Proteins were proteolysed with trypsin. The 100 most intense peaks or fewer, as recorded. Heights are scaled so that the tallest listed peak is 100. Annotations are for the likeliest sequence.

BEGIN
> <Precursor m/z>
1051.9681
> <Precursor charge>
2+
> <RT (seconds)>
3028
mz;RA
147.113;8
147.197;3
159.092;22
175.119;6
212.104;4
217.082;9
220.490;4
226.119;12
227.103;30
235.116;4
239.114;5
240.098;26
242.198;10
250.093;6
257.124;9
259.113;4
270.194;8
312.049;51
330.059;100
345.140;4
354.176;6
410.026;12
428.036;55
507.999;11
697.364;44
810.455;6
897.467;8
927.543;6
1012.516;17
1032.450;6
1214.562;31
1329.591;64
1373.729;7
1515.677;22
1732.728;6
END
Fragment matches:
270.194,b2 +RI
697.364,b7
810.455,b8 +L
897.467,b9 +S
1012.516,b10 +D
1214.562,b12 +SD
1329.591,b13 +D
1515.677,b14 +W
226.119,y2-H2O
227.103,y2-NH3
354.176,y3-H2O
242.198,a2
217.082,int(SE)
257.124,int(QQ)
345.140,int(SEQ)
159.092,Imm-W
Proposed peptides:
  RIPSAGDLSDSDDWSEQQP	0.90
Elemental formula: C87H131N25O36
Monoisotopic mass: 2101.9189 Da
Precursor error: +1.3 ppm
Matched intensity: 48%
Cleavages seen: 8 of 18
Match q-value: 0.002
Precursor neutral mass: 2101.922 Da